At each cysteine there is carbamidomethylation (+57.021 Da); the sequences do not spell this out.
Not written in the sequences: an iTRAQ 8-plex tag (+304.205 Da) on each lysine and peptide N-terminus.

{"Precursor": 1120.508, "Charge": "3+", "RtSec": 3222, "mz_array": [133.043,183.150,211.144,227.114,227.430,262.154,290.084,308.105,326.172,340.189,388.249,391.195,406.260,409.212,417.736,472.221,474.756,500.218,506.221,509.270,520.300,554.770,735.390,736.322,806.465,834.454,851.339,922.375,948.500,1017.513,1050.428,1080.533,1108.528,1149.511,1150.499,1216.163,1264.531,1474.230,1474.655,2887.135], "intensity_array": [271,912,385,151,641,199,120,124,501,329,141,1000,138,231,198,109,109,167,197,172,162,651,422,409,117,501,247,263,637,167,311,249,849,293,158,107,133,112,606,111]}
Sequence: TNTNVNCPIECFMPLDVQADTEDSRE
Certainty: very high
Lower-ranked matches: none
Mods: only the fixed ones
Formula: C131[13C]7H219N38[15N]O52S3
Organism: Capra hircus
Order not fixed by the main ion series: T3-N4, P8-M13, P14-L15, T21-E22, S24-E26
Explained peaks: [(391.20, "y3"), (183.15, "internal-PI-CO"), (1108.53, "b7"), (948.50, "b6"), (1474.66, "y13"), (326.17, "internal-PLD"), (834.45, "b5"), (735.39, "b4"), (736.32, "y6"), (211.14, "internal-PI"), (340.19, "internal-PIE"), (1050.43, "y9"), (1149.51, "y10"), (133.04, "imm C(cam)"), (922.38, "y8"), (1080.53, "a7"), (851.34, "y7"), (506.22, "y4"), (500.22, "internal-CPIE"), (520.30, "b2"), (406.26, "b1"), (1264.53, "y11"), (308.11, "internal-CF"), (806.47, "a5")]

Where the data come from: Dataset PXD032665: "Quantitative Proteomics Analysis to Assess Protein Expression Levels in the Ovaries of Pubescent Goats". The sample was prepared from Capra hircus. Experimental condition: strain: Anhui white goat; material: ovary; itraq mix: prepubertal and pubertal ovaries. enzyme=trypsin. Acquisition was done on Q Exactive HF.